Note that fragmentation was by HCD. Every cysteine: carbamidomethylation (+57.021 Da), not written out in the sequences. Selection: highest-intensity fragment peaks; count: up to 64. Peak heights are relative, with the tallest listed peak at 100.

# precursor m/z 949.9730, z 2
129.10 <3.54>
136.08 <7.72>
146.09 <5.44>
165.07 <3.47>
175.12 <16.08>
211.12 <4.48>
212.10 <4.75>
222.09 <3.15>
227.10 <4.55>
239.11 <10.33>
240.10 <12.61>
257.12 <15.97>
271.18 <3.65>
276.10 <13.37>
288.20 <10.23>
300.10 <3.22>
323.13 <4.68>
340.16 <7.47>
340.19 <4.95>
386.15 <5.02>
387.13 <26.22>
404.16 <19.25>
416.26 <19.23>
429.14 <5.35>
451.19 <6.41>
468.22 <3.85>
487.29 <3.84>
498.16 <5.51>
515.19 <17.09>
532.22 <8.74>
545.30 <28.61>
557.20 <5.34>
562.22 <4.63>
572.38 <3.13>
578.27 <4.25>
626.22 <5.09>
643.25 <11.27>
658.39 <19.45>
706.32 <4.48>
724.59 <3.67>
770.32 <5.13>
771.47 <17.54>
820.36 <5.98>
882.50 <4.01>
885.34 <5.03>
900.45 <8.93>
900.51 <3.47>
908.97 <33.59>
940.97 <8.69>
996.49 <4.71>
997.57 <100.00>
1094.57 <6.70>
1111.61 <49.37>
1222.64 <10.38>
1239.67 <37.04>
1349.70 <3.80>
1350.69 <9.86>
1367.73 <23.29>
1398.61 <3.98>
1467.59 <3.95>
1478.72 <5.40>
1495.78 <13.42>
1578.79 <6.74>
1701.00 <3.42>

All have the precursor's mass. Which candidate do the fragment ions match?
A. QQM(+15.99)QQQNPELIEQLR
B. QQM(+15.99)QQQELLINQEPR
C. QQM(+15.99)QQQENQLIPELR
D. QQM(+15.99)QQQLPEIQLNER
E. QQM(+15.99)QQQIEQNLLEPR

A. Matched b and y ions stand at 15 for A, 8 for B, 9 for C, 8 for D and 8 for E.

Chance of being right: 99%
Fragment ions: 997.57 -> y8; 1111.61 -> y9; 1239.67 -> y10; 545.30 -> y4; 387.13 -> b3-NH3; 1367.73 -> y11; 658.39 -> y5; 404.16 -> b3; 416.26 -> y3; 771.47 -> y6; 515.19 -> b4-NH3; 175.12 -> y1; 257.12 -> b2; 1495.78 -> y12; 276.10 -> QM(+15.99) internal; 240.10 -> b2-NH3; 643.25 -> b5-NH3; 1222.64 -> y10-NH3; 239.11 -> b2-H2O; 288.20 -> y2; 1350.69 -> y11-NH3; 532.22 -> b4; 940.97 -> p-H2O++; 340.16 -> b3-CH4SO; 770.32 -> b6-H2O; 885.34 -> b7-NH3; 386.15 -> b3-H2O; 340.19 -> PEL internal; 212.10 -> NP internal; 227.10 -> PE internal; 882.50 -> y7-H2O; 468.22 -> b4-CH4SO; 271.18 -> y2-NH3; 900.51 -> y7